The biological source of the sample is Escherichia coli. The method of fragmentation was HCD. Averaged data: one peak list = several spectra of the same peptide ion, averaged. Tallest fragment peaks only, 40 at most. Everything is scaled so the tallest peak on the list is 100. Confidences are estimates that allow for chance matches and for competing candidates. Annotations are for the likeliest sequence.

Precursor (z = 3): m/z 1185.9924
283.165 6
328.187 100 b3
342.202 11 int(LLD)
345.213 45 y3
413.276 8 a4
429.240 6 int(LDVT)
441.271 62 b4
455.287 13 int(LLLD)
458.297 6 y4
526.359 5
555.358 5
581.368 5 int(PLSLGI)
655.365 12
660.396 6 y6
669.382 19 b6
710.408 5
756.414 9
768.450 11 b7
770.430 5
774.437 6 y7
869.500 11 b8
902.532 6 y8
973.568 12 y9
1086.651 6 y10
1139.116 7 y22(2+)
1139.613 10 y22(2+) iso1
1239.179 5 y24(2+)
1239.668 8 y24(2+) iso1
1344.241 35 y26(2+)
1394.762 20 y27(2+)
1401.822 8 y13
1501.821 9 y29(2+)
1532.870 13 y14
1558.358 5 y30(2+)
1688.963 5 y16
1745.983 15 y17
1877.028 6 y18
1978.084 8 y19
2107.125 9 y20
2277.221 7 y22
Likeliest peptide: DVLLLDVTPLSLGIETMGGVMTTLIAKNTTIPTK, confident, 99%
Modifications: none | Formula: C158H275N37O50S2 | Monoisotopic mass: 3554.9555 Da | Bonds covered: 22 of 33 | Source protein: Chaperone protein DnaK (dnaK, P0A6Y8) | Organism: Escherichia coli